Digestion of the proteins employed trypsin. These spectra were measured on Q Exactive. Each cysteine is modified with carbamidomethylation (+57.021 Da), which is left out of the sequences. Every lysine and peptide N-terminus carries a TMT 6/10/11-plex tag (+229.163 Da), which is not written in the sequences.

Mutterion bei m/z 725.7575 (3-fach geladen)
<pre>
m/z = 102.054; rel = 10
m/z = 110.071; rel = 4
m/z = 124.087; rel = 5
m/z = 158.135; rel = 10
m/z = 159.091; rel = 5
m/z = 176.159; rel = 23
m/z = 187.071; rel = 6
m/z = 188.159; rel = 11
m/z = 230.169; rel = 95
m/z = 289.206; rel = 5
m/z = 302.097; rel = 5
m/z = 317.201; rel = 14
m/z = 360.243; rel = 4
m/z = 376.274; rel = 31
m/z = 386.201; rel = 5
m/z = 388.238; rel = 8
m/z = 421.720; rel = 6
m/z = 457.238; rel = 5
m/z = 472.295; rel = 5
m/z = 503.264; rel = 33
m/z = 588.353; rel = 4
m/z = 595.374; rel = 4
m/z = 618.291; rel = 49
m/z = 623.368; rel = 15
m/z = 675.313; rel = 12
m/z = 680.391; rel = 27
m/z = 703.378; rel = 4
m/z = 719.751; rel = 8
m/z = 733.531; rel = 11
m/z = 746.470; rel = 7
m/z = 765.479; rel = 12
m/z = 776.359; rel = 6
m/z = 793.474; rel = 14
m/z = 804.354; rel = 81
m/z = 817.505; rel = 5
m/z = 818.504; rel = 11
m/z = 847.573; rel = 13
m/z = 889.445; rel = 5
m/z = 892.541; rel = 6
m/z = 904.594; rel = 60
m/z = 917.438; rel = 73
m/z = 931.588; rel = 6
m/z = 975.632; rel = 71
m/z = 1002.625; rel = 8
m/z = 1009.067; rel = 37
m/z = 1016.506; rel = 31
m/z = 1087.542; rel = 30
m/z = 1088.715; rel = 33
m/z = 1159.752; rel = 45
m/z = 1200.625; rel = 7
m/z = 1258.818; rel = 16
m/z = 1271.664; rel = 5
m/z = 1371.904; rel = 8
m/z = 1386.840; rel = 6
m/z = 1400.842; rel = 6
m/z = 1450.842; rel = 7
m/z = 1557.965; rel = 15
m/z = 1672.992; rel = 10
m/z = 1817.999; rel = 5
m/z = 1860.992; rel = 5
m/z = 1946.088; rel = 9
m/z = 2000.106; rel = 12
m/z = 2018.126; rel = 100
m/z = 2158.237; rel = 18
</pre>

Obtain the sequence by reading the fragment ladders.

The neutral mass calculated from the precursor m/z 725.7575 and charge 3+ is 2174.251 Da.

The y series goes from the C-terminus, and its starting value is water plus a proton (19.018):
y1 376.274: +357.256 = K(+229.16)
y2 733.531: +357.257 = K(+229.16)
y3 847.573: +114.042 = N
y4 904.594: +57.021 = G
y5 975.632: +71.038 = A
y6 1088.715: +113.083 = L/I
y7 1159.752: +71.037 = A
y8 1258.818: +99.066 = V
y9 1371.904: +113.086 = L/I
y ion 1557.965: +186.061 = maybe W, or A + D, or E + G; order not shown
y ion 1672.992: +115.027 = D
End of the y ladder to MH+: 502.27 = maybe C(+57.02) + L/I, or S + W, after taking off the terminal +229.16; order not shown

The b series goes from the N-terminus, and its starting value is a proton (1.007):
b1 317.201: +316.194 = S with the terminal +229.16
b2 388.238: +71.037 = A
b3 503.264: +115.026 = D
b4 618.291: +115.027 = D
b5 675.313: +57.022 = G
b6 804.354: +129.041 = E
b7 917.438: +113.084 = L/I
b8 1016.506: +99.068 = V
b9 1087.542: +71.036 = A
b10 1200.625: +113.083 = L/I
b11 1271.664: +71.039 = A

So the match is SADDGELVAIAGNKK, and its mass works out to 2174.252 Da. Note that the steps do not separate L from I.

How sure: high, 99%
Fragment annotation: y(1) at 376.274, y(2) at 733.531, y(3) at 847.573, y(4) at 904.594, y(5) at 975.632, y(6) at 1088.715, y(7) at 1159.752, y(8) at 1258.818, y(9) at 1371.904, y(11) at 1557.965, y(12) at 1672.992, b(1) at 317.201, b(2) at 388.238, b(3) at 503.264, b(4) at 618.291, b(5) at 675.313, b(6) at 804.354, b(7) at 917.438, b(8) at 1016.506, b(9) at 1087.542, b(10) at 1200.625, b(11) at 1271.664, a(1) at 289.206, a(2) at 360.243, a(6) at 776.359, a(7) at 889.445, precursor-H2O+++ at 719.751, int. AD at 187.071, int. ADD at 302.097, imm(E) at 102.054, intact tag at 230.169